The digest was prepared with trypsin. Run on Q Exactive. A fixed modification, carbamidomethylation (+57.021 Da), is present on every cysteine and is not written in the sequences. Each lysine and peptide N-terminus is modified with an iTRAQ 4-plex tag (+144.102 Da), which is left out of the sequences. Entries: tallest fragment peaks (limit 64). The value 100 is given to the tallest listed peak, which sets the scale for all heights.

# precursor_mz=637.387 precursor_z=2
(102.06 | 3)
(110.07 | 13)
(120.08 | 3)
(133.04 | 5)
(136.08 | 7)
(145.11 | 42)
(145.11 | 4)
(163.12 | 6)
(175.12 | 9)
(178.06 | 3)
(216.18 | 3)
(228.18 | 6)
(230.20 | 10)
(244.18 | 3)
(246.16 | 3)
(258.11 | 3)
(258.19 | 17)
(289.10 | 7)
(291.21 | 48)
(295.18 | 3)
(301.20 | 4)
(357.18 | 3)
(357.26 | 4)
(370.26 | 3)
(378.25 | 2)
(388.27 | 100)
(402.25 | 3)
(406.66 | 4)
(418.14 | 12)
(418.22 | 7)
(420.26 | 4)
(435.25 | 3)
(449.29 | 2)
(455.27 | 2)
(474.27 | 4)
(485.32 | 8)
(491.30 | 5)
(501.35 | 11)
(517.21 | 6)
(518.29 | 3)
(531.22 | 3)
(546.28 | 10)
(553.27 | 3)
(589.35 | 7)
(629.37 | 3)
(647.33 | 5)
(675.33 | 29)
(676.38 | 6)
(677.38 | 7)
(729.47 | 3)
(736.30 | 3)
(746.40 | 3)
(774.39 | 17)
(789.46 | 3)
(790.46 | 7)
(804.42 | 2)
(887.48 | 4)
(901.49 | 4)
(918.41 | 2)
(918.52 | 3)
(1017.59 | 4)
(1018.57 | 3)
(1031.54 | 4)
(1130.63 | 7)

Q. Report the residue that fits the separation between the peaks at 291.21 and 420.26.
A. Difference 129.05, in line with glutamate (E) (residue mass 129.04).

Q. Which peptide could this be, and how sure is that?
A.
1. LVQLGQAEK (99%)

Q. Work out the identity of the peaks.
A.
- 291.21: y1+
- 145.11: cleaved tag
- 258.19: b1+
- 230.20: a1+
- 485.32: b3+
- 676.38: y5+
- 491.30: y3+
- 357.26: b2+
- 420.26: y2+
- 789.46: y6+
- 402.25: y2-H2O+
- 102.06: immonium E

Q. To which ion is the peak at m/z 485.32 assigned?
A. For m/z 485.32, the assignment is b3+: the first 3 residues (LVQ), charge 1+.

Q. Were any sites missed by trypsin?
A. No missed sites.